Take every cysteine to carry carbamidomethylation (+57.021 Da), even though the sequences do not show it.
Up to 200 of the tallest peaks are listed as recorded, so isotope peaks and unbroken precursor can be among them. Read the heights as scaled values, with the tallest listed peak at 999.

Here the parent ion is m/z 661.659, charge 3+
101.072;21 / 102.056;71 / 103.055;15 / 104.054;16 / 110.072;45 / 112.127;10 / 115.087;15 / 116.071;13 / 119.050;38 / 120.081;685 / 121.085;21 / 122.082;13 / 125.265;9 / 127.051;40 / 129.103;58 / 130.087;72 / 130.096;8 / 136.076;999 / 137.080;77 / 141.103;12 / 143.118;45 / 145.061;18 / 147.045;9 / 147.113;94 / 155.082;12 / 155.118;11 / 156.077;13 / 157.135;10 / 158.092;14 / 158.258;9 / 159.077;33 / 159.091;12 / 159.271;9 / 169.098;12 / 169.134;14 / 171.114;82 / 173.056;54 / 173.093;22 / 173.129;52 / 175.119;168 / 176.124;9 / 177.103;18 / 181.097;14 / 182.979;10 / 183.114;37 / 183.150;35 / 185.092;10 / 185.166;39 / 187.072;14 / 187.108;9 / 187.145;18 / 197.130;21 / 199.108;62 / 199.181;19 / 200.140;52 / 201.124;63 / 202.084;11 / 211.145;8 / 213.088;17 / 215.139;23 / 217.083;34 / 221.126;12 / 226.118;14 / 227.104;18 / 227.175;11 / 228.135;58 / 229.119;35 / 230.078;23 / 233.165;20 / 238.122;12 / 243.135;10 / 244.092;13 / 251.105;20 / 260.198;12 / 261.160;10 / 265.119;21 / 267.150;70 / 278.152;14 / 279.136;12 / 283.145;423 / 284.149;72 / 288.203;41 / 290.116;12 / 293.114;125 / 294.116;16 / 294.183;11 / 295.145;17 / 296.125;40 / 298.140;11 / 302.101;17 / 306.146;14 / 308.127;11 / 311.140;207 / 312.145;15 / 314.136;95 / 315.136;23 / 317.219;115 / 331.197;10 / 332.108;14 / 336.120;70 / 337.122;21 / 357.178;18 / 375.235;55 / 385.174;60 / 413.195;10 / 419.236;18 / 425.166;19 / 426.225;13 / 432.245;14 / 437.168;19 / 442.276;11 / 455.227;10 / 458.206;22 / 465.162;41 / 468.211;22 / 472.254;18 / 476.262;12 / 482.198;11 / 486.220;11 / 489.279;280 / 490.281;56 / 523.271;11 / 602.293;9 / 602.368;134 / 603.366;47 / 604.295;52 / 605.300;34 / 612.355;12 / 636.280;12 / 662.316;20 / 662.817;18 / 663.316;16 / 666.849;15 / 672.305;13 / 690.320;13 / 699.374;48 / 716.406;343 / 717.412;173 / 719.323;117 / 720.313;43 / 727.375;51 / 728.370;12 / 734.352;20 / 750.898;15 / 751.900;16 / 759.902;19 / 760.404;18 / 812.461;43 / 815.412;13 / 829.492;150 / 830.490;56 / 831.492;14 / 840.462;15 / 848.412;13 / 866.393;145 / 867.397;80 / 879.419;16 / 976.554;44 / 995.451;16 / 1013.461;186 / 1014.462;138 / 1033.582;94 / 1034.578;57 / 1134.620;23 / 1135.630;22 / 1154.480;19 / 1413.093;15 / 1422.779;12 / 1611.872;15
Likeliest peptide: GDYEPTDATGFININSLR
ID confidence: 0.99
Modified residues: none
Elemental formula: C86H131N23O31
Calculated monoisotopic mass: 1981.9381 Da
Share of listed intensity explained: 59%
Protein: Argininosuccinate synthase (ASS1, P00966)
Measured neutral mass: 1981.955 Da
Ion assignments: immonium E = 102.056, immonium F = 120.081, immonium F isotope = 121.085, immonium Y = 136.076, immonium Y isotope = 137.080, a2 = 145.061, int AT-H2O = 155.082, y1-NH3 = 158.092, int TG = 159.077, int PT-CO = 171.114, b2 = 173.056, int AT = 173.093, int SL-CO = 173.129, y1 = 175.119, y1 isotope = 176.124, int PT-H2O = 181.097, int SL-H2O = 183.114, int DA = 187.072, int PT = 199.108, int IN-CO = 200.140, int SL = 201.124, int NS = 202.084, int TD = 217.083, int EP = 227.104, int IN = 228.135, int FI-CO = 233.165, int FI = 261.160, int YE-CO = 265.119, y2 = 288.203, int YE = 293.114, int YE isotope = 294.116, int PTD-H2O = 296.125, int TGF = 306.146, a3 = 308.127, int PTD = 314.136, int PTD isotope = 315.136, b3 = 336.120, b3 isotope = 337.122, y3 = 375.235, int PTDA = 385.174, a4 = 437.168, b4 = 465.162, y4-NH3 = 472.254, int PTDAT = 486.220, y4 = 489.279, y4 isotope = 490.281, y5 = 602.368, y6-NH3 = 699.374, y6 = 716.406, y6 isotope = 717.412, y14-H2O++ = 750.898, y14++ = 759.902, y14++ isotope = 760.404, y7-NH3 = 812.461, y15-H2O++ = 815.412, y7 = 829.492, y7 isotope = 830.490, y7 2nd isotope = 831.492, y8 = 976.554, y9 = 1033.582, y9 isotope = 1034.578, y10 = 1134.620, y10 isotope = 1135.630

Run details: Species of origin: Homo sapiens. Sample conditions: method: Q Exactive, LC-MS/MS. Precursor fragmentation: HCD.